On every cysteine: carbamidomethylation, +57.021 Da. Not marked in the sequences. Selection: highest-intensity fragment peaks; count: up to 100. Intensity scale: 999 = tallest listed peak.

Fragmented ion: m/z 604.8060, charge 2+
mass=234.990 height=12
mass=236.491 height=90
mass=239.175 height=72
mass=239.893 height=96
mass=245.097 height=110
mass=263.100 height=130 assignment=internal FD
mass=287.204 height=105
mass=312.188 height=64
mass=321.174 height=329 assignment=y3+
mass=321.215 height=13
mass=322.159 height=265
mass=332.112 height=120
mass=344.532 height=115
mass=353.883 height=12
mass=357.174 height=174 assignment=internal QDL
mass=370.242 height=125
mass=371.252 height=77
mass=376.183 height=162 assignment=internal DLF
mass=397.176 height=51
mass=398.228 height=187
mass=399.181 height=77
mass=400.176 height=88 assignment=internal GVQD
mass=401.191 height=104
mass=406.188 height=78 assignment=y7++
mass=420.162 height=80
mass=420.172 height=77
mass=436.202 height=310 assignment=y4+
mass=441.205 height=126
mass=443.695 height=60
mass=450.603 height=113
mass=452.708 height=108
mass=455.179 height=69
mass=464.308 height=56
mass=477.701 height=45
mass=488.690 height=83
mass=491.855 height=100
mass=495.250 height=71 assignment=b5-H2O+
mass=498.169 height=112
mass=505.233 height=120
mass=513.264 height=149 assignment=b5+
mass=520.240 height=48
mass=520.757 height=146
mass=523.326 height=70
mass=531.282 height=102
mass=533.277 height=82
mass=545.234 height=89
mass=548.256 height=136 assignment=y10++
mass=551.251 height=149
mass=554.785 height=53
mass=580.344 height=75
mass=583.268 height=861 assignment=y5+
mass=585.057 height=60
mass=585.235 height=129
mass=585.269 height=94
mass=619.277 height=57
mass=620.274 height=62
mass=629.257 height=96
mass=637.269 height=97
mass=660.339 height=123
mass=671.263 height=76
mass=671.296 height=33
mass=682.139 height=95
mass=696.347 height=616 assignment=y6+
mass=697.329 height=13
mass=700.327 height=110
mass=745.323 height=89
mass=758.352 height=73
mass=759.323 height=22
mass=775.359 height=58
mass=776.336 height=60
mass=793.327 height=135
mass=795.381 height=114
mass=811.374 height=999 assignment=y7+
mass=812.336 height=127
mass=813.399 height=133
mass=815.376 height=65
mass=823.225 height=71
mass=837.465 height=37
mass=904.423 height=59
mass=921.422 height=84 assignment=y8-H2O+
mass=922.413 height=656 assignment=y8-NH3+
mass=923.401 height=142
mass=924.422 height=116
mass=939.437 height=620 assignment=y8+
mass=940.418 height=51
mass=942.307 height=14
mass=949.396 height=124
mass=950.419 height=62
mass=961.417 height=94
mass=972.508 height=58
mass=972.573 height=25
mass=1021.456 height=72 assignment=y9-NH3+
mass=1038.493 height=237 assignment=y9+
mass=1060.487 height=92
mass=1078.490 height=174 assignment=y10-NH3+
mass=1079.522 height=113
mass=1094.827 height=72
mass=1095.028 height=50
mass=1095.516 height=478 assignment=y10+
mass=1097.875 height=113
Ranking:
1. LGVQDLFDSSK (99%)
Modifications: none
Error: -9.1 ppm
Share of listed intensity explained: 48%
Bond coverage: 8 of 10
Order not shown by the fragments: S9-K11

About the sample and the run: Sample details: organism: Macaca fascicularis; material: sperm. enzyme=trypsin. The data come from timsTOF Pro.